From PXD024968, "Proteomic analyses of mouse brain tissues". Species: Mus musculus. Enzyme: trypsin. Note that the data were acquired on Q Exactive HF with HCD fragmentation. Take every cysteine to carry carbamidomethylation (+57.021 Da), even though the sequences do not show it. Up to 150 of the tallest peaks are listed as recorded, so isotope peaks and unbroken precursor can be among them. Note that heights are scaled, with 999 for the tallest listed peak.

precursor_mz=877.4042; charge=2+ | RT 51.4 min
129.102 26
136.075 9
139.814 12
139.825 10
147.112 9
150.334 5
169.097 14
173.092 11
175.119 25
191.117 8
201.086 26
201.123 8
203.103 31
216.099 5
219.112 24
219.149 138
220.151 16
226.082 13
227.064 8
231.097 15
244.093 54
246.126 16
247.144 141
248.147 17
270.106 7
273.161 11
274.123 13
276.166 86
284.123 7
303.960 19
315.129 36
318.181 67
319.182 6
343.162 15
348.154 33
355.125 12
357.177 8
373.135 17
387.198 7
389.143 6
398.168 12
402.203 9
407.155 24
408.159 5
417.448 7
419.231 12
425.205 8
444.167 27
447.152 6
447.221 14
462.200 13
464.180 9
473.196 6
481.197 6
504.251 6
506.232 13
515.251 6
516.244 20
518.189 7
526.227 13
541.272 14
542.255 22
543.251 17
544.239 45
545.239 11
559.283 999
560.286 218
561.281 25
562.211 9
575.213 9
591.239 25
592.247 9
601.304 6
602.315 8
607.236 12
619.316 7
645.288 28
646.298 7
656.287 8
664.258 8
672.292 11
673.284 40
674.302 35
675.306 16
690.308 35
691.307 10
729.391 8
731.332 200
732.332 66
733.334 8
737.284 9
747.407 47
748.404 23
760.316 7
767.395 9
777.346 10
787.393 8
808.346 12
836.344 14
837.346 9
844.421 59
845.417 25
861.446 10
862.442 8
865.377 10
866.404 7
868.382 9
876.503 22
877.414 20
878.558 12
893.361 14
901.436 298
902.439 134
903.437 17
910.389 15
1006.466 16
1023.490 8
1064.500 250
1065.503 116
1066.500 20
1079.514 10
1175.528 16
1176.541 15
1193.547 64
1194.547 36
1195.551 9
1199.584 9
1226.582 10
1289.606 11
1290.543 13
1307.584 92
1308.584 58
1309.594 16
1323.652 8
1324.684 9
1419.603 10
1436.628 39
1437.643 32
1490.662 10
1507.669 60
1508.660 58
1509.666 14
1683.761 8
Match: VFAENEYGIGDPGETR [almost certain, 99%]
Modifications: none
Molecular formula: C76H112N20O28
Matched intensity: 83%
Cleavages seen: 11 of 15
Species: Mus musculus
Peak labels: 136.075 -> imm(Y) | 173.092 -> internal AE-CO | 175.119 -> y1 | 191.117 -> internal FA-CO | 201.086 -> internal AE | 203.103 -> internal ET-CO | 216.099 -> internal EN-CO | 219.112 -> internal FA | 219.149 -> a2 | 220.151 -> a2 iso1 | 226.082 -> internal EN-H2O | 231.097 -> internal ET | 244.093 -> internal EN | 247.144 -> b2 | 248.147 -> b2 iso1 | 270.106 -> internal GDP | 276.166 -> y2 | 284.123 -> internal PGE | 315.129 -> internal AEN | 318.181 -> b3 | 319.182 -> b3 iso1 | 343.162 -> internal GIGD | 348.154 -> internal FAE | 355.125 -> internal ENE-H2O | 373.135 -> internal ENE | 387.198 -> y3-H2O | 389.143 -> internal NEY-H2O | 407.155 -> internal NEY | 408.159 -> internal NEY iso1 | 419.231 -> a4 | 447.221 -> b4 | 462.200 -> internal FAEN | 464.180 -> internal NEYG | 541.272 -> y5-H2O | 542.255 -> y5-NH3 | 543.251 -> b5-H2O | 544.239 -> b5-NH3 | 545.239 -> b5-NH3 iso1 | 559.283 -> y5 | 560.286 -> y5 iso1 | 645.288 -> y12-H2O²⁺ | 672.292 -> b6-H2O | 673.284 -> b6-NH3 | 690.308 -> b6 | 691.307 -> b6 iso1 | 731.332 -> y7 | 732.332 -> y7 iso1 | 733.334 -> y7 iso2 | 836.344 -> b7-NH3 | 837.346 -> b7-NH3 iso1 | 844.421 -> y8 | 893.361 -> b8-NH3 | 901.436 -> y9 | 902.439 -> y9 iso1 | 903.437 -> y9 iso2 | 910.389 -> b8 | 1064.500 -> y10 | 1065.503 -> y10 iso1 | 1066.500 -> y10 iso2 | 1175.528 -> y11-H2O | 1176.541 -> y11-H2O iso1 | 1193.547 -> y11 | 1194.547 -> y11 iso1 | 1195.551 -> y11 iso2 | 1307.584 -> y12 | 1308.584 -> y12 iso1 | 1309.594 -> y12 iso2 | 1419.603 -> y13-NH3 | 1436.628 -> y13 | 1437.643 -> y13 iso1 | 1507.669 -> y14 | 1508.660 -> y14 iso1 | 1509.666 -> y14 iso2